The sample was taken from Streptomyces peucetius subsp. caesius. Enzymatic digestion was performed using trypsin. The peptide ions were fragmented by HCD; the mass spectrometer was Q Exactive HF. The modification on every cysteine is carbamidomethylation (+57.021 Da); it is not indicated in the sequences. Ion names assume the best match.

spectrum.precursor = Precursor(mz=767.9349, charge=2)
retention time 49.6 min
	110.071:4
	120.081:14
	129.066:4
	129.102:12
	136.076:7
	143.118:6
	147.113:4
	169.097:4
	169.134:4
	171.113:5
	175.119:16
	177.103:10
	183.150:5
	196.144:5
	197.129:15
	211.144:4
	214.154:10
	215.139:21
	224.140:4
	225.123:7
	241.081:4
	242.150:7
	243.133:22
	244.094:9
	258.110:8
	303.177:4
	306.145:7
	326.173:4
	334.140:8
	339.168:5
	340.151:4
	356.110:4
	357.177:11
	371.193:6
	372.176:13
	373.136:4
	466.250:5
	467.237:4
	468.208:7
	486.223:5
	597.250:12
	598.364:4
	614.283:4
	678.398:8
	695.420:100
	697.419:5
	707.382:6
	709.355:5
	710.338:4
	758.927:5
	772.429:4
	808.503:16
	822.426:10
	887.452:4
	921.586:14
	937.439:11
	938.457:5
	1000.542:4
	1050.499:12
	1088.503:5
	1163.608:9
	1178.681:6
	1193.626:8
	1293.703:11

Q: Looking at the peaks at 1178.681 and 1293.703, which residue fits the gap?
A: The match is aspartate (D): gap 115.022, residue mass 115.027.

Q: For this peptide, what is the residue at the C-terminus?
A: Arginine, i.e. R.

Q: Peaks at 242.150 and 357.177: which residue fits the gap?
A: The match is aspartate (D): gap 115.027, residue mass 115.027.

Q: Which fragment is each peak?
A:
y1	175.119
y2	303.177
y5	598.364
y6	695.420
y7	808.503
y8	921.586
y10	1178.681
y11	1293.703
b2	242.150
b3	357.177
b5	614.283
y6-NH3	678.398
b2-H2O	224.140
b2-NH3	225.123
b3-H2O	339.168
b3-NH3	340.151
b4-NH3	468.208
b5-NH3	597.250
b6-H2O	709.355
b6-NH3	710.338
b7-H2O	822.426
a2	214.154
precursor-H2O++	758.927
int PV-CO	169.134
int IP-CO	183.150
int PV	197.129
int IP	211.144
int EL-CO	215.139
int EL	243.133
int DQ	244.094
int QE	258.110
int QEL	371.193
int DQE	373.136
int LDQE	486.223

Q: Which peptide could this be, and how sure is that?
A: QLDQELIPPVVQR
Conf.: very high

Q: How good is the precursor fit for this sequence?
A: The deviation from the calculated m/z of 767.9330 is +2.4 ppm.

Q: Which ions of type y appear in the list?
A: y1, y2, y5, y6, y7, y8, y10 and y11.

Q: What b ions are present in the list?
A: b2, b3 and b5.

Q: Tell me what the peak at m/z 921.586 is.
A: The peak at m/z 921.586 is the ion y8, which here means the last 8 residues (LIPPVVQR), charge 1+.